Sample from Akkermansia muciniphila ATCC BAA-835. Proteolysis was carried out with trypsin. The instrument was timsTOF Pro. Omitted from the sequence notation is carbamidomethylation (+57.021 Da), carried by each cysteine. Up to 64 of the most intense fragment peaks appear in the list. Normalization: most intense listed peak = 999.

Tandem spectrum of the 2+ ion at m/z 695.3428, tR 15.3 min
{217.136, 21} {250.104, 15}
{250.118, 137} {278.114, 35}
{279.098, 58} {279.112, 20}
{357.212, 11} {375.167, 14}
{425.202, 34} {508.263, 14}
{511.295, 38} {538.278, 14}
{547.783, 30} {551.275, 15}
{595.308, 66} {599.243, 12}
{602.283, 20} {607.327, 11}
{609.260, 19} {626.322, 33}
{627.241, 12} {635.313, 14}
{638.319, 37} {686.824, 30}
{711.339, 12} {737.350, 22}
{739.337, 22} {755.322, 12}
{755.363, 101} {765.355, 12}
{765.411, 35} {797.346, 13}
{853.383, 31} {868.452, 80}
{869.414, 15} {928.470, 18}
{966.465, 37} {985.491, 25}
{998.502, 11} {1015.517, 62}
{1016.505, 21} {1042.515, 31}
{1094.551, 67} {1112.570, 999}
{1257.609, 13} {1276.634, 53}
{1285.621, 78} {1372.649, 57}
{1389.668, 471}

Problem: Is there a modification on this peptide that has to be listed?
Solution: Negative.

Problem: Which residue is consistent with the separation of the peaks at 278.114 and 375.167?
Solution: The two peaks differ by 97.053; this matches proline (P), residue mass 97.053.

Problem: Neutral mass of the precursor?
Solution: 1388.671 Da = 2 × (m/z − 1.00728).

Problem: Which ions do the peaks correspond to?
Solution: y4 (511.295) | y5 +D (626.322) | y6 +E (755.363) | y7 +L (868.452) | y8 +F (1015.517) | y8^2+ (508.263) | y9 +P (1112.570) | y10^2+ +Y (638.319) | b2 +NY (278.114) | b3 +P (375.167) | b5 +FL (635.313) | y3-NH3 (357.212) | y6-H2O (737.350) | y8-NH3 (998.502) | y9-H2O (1094.551) | y9-H2O^2+ (547.783) | y10-H2O (1257.609) | a2 (250.118) | precursor-NH3^2+ (686.824) | precursor (1389.668) | int PFLED (602.283) | int PFLEDH (739.337)

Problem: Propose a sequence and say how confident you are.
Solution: NYPFLEDHNIK [0.99]
Probable second peptide in the scan: YNAGGYAVGIDYK (2+, m/z 695.83): y3 (425.202) | y5 (595.308) | y7 (765.411) | b9 (853.383) | y8 (928.470) | b10 (966.465) | y9 (985.491) | y10 (1042.515)